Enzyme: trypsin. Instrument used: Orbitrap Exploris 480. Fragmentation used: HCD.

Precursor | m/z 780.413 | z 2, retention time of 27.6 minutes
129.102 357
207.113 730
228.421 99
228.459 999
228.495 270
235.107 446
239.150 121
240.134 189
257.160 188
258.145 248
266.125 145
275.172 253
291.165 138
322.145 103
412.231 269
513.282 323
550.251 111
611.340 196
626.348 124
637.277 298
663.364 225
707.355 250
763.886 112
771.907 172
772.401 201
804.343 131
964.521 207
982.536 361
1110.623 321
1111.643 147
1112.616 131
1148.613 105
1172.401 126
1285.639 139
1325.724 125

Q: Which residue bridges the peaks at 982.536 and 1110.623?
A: A gap of 128.087 fits lysine (K), residue mass 128.095.

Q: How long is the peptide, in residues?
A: The peptide has 13 residues.

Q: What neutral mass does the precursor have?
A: Result 1558.811 Da; calc: (m/z − 1.00728) × 2.

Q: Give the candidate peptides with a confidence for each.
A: SFSQKENLLTHQK (0.99)

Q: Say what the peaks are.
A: 207.113 is a_2+, 235.107 is b_2+, 982.536 is y_8+, 129.102 is y_1-H2O+, 513.282 is y_4+, 1110.623 is y_9+, 412.231 is y_3+, 275.172 is y_2+, 707.355 is b_12++, 258.145 is y_2-NH3+, 663.364 is y_11++, 964.521 is y_8-H2O+, 772.401 is p-NH3++ isotope, 611.340 is y_10-NH3++, 257.160 is y_2-H2O+, 771.907 is p-NH3++, 266.125 is internal HQ, 1285.639 is b_11+, 804.343 is b_7-NH3+, 1325.724 is y_11+, 1148.613 is b_10+, 322.145 is b_3+

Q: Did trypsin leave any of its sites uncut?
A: missed=1; after K5.

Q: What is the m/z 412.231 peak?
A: For m/z 412.231, the assignment is y_3+: the last 3 residues (HQK), charge 1+.

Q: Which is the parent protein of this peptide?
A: Zinc finger protein OZF (ZNF146, Q15072), residues 80 to 92.

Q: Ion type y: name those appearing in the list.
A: y2, y3, y4, y8, y9 and y11.